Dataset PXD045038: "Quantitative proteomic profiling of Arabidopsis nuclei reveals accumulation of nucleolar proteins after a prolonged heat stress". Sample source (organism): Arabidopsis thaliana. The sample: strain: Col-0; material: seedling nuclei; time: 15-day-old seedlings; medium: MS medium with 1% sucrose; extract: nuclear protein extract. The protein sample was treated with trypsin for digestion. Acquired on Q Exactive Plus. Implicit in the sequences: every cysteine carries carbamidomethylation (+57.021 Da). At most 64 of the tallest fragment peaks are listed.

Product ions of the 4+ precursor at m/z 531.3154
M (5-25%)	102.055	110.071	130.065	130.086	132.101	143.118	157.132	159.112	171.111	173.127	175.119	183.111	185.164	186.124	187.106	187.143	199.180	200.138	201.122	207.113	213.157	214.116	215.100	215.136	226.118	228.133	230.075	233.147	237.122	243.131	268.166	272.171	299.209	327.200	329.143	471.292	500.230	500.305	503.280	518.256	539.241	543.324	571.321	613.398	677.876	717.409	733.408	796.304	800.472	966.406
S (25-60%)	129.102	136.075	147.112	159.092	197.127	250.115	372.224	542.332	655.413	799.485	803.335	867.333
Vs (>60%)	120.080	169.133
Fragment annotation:
147.112,y1
372.224,y4
613.398,y6
799.485,y7
571.321,y10++
677.876,y13++
471.292,b5
542.332,b6
655.413,b7
129.102,y1-H2O
130.086,y1-NH3
200.138,y2-H2O
201.122,y2-NH3
214.116,int. AAA
226.118,int. PGA
228.133,int. LGG
327.200,int. LAAA
329.143,int. VDN
159.092,immonium W
Candidates, best first:
#1 SKLAAAILGGVDNIWIKPGAK - 90%
PTMs: none; Molecular formula: C98H164N26O26; Calculated monoisotopic mass: 2121.2310 Da; Error: +0.7 ppm; Cleavages seen: 9 of 20; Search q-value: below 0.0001; Observed mass: 2121.232 Da